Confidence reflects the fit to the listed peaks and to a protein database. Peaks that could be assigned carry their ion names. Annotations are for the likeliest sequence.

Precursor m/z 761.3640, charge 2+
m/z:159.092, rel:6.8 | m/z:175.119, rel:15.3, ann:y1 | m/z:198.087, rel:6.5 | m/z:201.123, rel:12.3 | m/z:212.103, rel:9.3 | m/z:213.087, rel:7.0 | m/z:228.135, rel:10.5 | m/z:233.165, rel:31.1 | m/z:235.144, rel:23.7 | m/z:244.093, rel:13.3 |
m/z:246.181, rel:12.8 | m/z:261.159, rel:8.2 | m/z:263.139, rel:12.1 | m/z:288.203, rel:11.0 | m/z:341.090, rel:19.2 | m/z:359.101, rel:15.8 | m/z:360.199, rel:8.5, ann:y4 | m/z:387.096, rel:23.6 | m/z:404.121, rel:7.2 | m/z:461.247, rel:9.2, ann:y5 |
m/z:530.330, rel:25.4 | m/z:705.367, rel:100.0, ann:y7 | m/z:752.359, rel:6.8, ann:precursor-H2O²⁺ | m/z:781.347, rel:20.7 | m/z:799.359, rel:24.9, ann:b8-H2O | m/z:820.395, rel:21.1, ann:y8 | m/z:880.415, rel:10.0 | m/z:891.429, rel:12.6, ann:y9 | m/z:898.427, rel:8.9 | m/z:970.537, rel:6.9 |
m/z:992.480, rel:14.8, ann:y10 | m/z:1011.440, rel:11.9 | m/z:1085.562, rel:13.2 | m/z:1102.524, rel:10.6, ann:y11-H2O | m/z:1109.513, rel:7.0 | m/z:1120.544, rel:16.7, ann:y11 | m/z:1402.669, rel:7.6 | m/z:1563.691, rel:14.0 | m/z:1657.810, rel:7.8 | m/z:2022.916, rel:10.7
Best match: SNTVQTADPFTGAGR
Assignment confidence: 0.90
Error: -5.6 ppm | Matched intensity: 39% | Protein's organism: Mus musculus | Observed mass: 1520.713 Da | Specificity: one end was not made by the enzyme | Residues the ladder does not order: S1-V4, P9-F10, G12-G14

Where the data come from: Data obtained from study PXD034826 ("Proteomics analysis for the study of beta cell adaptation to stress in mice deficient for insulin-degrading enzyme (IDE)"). The specimen is from Mus musculus. Experimental condition: strain: NOD; material: pancreatic islets. Enzymatic digestion was performed using trypsin. Instrument for these spectra: timsTOF. The peak lists were processed by MaxQuant, which moves fragments of known charge to their 1+ m/z.